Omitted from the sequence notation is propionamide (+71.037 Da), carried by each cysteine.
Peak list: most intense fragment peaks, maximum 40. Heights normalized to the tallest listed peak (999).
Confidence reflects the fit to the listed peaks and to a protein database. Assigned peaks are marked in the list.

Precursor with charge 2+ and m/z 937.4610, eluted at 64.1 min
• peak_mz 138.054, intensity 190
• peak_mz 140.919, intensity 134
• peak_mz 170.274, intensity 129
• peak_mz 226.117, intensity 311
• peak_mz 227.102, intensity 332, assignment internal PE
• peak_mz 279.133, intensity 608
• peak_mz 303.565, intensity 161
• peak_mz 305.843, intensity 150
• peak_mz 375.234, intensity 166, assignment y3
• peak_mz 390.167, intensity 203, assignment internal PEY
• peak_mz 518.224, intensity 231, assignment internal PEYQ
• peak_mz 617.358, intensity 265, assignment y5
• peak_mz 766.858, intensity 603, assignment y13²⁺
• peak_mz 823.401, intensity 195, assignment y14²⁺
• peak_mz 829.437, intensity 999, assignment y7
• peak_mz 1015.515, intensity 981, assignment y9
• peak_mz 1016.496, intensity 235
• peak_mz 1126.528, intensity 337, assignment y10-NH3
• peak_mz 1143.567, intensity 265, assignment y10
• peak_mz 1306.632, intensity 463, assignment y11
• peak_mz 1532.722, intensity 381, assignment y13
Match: IDLPEYQGEPDEISIR (0.99)
Calculated mass: 1872.9105 Da; Bond coverage: 8 of 15; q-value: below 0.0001; Protein: Inosine triphosphate pyrophosphatase (ITPA, Q2KIC5); Position in protein: 40-55; Precursor neutral mass: 1872.907 Da; Order not shown by the fragments: I1-D2, P4-E5, G8-E9, P10-D11, E12-I13, S14-R16

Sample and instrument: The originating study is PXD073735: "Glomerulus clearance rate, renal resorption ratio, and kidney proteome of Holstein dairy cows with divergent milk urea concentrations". Sample from Bos taurus. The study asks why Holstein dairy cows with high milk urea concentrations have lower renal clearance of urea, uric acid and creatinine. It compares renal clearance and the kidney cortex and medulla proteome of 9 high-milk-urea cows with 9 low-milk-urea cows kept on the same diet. Recorded for this sample: strain: German Holstein; material: kidney cortex and medulla; medium: total mixed ration, 15% crude protein. The sample was digested using trypsin. Analysis was carried out on Q Exactive HF.